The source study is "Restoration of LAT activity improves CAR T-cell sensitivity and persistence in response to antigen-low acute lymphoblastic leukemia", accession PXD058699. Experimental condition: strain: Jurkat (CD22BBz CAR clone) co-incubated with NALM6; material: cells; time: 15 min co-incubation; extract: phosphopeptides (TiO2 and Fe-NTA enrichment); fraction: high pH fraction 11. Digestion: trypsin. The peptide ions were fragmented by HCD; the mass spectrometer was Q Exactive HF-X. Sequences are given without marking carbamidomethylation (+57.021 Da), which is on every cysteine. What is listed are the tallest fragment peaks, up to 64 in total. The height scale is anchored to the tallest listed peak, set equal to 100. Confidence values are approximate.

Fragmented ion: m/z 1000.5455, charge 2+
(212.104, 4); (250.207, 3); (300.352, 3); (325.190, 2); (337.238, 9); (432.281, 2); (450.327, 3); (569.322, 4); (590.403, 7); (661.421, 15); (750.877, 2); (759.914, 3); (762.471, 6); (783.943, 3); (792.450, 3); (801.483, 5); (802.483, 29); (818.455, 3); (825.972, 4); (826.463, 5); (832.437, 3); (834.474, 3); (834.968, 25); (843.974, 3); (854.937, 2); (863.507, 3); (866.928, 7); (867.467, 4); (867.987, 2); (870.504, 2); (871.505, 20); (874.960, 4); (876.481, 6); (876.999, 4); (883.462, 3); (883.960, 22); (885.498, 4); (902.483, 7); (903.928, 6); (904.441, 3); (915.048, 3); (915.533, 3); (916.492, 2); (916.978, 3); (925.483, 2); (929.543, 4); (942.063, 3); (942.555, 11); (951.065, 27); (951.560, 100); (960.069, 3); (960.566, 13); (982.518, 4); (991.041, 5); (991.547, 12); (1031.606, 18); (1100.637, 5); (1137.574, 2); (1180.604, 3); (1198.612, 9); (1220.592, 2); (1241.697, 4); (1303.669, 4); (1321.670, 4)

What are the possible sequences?
TK(+4)PPR(+6)PDS(ph)PATTPNISVK(+4)
Estimated probability: 99%
Lower-ranked matches: none in contention

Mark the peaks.
ion	m/z
y2	250.207
y3	337.238
y4	450.327
y6	661.421
y7	762.471
y8	863.507
y10	1031.606
y11	1198.612
y16²⁺	883.960
b5	590.403
b7	802.483
b10	1137.574
b15²⁺	832.437
b17²⁺	925.483
y11-H3PO4	1100.637
y11-H2O	1180.604
y16-H3PO4²⁺	834.968
y16-H2O²⁺	874.960
b8-H3PO4	871.505
b11-H2O	1220.592
b12-H3PO4	1241.697
b12-H2O	1321.670
b16-H2O²⁺	866.928
b17-H3PO4²⁺	876.481
b17-NH3²⁺	916.978
parent-H3PO4²⁺	951.560
parent-H2O²⁺	991.547
int(PN)	212.104
int(PNI)	325.190

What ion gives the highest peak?
m/z 951.560 is assigned as parent-H3PO4²⁺, that is, the whole peptide after loss of phosphoric acid.

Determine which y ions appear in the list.
y2, y3, y4, y6, y7, y8, y10, y11 and y16.

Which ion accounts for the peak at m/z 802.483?
Ion: b7. m/z: 802.483. Corresponds to the first 7 residues (TKPPRPD), charge 1+.

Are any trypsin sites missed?
None present.